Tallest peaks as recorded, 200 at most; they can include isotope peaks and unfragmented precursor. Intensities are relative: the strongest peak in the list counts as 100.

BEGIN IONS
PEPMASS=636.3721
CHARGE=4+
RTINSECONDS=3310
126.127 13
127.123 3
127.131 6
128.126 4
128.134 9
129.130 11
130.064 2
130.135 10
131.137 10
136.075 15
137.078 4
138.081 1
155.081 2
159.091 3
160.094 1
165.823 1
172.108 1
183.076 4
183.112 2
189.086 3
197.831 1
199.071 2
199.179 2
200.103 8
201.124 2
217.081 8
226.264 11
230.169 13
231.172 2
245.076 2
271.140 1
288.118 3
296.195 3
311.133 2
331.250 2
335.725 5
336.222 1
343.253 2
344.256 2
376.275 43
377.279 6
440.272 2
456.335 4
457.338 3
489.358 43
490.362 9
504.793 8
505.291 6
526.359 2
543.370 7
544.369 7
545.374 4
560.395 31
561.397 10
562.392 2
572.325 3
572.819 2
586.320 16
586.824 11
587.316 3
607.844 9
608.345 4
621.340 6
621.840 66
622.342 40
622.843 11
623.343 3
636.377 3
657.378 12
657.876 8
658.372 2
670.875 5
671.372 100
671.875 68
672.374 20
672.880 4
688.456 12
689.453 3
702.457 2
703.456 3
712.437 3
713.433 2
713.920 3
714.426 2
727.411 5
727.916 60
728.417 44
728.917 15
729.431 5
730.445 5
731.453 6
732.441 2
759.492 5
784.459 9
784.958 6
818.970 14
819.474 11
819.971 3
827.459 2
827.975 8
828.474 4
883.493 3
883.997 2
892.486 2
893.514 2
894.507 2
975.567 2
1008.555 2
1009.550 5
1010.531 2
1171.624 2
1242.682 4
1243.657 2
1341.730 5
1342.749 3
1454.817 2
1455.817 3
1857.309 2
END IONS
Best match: (+229.16)-YK(+229.16)EEYAVLISEAQAIK(+229.16)
Chance of being right: 99%
Not ruled out: -
Formula: C109[13C]12H195N22[15N]3O33
Share of listed intensity explained: 82%
Backbone bonds with an ion: 13 of 15
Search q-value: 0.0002
From protein: Cytoplasmic dynein 1 heavy chain 1 (DYNC1H1, Q14204)
Location: 3447-3462
Protein's organism: Homo sapiens
Residues whose order the peaks leave open: Y1-E3
Marked peaks: 126.127 = reporter ion, 127.123 = reporter ion, 127.131 = reporter ion, 128.126 = reporter ion, 128.134 = reporter ion, 129.130 = reporter ion, 130.135 = reporter ion, 131.137 = reporter ion, 136.075 = imm Y, 137.078 = imm Y isotope, 172.108 = int(AQ-CO), 183.112 = int(IS-H2O), 189.086 = int(SE-CO), 199.071 = int(SE-H2O), 200.103 = int(AQ), 201.124 = int(IS), 217.081 = int(SE), 230.169 = cleaved tag, 231.172 = cleaved tag isotope, 271.140 = int(AQA), 288.118 = int(SEA), 336.222 = y4-NH3^2, 376.275 = y1, 377.279 = y1 isotope, 440.272 = b3^2, 489.358 = y2, 490.362 = y2 isotope, 504.793 = b4^2, 505.291 = b4^2 isotope, 543.370 = y3-NH3, 560.395 = y3, 561.397 = y3 isotope, 586.320 = b5^2, 586.824 = b5^2 isotope, 621.840 = b6^2, 622.342 = b6^2 isotope, 622.843 = b6^2 2nd isotope, 623.343 = b6^2 3rd isotope, 671.372 = b7^2, 671.875 = b7^2 isotope, 672.374 = b7^2 2nd isotope, 672.880 = b7^2 3rd isotope, 688.456 = y4, 727.916 = b8^2, 728.417 = b8^2 isotope, 728.917 = b8^2 2nd isotope, 759.492 = y5, 784.459 = b9^2, 784.958 = b9^2 isotope, 818.970 = b10-H2O^2, 819.474 = b10-H2O^2 isotope, 819.971 = b10-H2O^2 2nd isotope, 827.975 = b10^2, 828.474 = b10^2 isotope, 883.493 = b11-H2O^2, 883.997 = b11-H2O^2 isotope, 892.486 = b11^2, 975.567 = y7, 1171.624 = b5, 1242.682 = b6, 1341.730 = b7, 1454.817 = b8, 1455.817 = b8 isotope

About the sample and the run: This one is from Homo sapiens. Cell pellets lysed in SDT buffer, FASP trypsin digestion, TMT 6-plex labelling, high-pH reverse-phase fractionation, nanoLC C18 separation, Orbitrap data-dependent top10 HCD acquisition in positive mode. Experimental condition: strain: SaOS-2; material: osteosarcoma cells; tmt mix: MST4 overexpression and empty vector control, three replicates each. The digest was prepared with trypsin. Run on Orbitrap Fusion, fragmented with HCD.